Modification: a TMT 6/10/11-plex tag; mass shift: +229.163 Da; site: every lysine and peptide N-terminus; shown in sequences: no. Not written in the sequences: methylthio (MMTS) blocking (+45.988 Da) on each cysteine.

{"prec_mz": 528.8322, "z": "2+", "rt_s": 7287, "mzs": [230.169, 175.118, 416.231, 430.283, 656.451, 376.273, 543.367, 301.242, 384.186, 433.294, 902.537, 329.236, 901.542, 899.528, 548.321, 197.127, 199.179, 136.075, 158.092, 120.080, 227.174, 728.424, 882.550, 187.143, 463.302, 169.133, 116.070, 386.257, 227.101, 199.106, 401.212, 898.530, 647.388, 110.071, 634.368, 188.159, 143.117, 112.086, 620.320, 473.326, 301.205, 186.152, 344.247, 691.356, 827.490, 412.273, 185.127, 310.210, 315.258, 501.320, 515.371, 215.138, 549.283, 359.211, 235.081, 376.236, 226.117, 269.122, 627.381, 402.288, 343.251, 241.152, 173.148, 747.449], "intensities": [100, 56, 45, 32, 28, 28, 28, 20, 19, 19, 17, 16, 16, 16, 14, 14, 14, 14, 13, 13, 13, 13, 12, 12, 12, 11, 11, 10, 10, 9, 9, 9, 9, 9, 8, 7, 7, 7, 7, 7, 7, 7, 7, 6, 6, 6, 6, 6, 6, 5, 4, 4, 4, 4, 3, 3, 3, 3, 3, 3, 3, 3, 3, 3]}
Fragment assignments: 175.118 [y1 +R]; 401.212 [y3 +PE]; 627.381 [y5 +LL]; 728.424 [y6 +T]; 329.236 [b1 +V]; 430.283 [b2 +T]; 543.367 [b3 +L]; 656.451 [b4 +L]; 882.550 [b6 +PE]; 158.092 [y1-NH3]; 384.186 [y3-NH3]; 412.273 [b2-H2O]; 301.242 [a1]; 402.288 [a2]; 515.371 [a3]; 112.086 [imm. R-NH3]; 230.169 [intact tag]
What it could be:
1. VTLLPER - fairly confident, 85%
Modifications: only the fixed ones | Elemental formula: C45[13C]4H86N11[15N]O13 | Precursor mass error: -4.1 ppm | Cleavages seen: 5 of 6 | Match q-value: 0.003 | Neutral mass: 1055.650 Da

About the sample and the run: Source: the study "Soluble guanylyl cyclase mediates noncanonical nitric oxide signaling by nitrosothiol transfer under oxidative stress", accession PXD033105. Species listed for the study: Mus musculus and Rattus norvegicus. Cleaved with trypsin. Mass spectrometer: Q Exactive HF.